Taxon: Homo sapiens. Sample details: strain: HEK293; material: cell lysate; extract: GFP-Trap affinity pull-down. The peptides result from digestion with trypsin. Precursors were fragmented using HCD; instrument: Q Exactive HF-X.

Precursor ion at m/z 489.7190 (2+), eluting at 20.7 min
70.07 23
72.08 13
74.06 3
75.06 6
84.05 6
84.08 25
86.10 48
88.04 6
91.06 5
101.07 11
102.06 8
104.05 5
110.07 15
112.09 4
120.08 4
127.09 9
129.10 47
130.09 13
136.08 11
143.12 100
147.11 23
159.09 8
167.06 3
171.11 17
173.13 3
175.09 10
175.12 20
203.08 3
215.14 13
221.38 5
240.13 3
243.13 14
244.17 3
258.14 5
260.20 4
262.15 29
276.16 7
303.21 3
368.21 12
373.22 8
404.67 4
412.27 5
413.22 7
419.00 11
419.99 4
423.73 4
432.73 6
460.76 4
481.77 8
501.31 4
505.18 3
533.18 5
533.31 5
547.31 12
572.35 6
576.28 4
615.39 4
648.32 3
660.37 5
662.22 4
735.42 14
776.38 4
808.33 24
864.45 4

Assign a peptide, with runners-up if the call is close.
GICEYHEK
Confidence: 0.95

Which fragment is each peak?
84.05: imm. E-H2O, 84.08: imm. K-NH3, 86.10: imm. L/I, 102.06: imm. E, 110.07: imm. H, 129.10: y1-H2O, 130.09: y1-NH3, 136.08: imm. Y, 143.12: a2, 147.11: y1, 171.11: b2, 258.14: y2-H2O, 276.16: y2, 404.67: y6++, 413.22: y3, 533.18: internal CEYH, 576.28: y4, 808.33: y6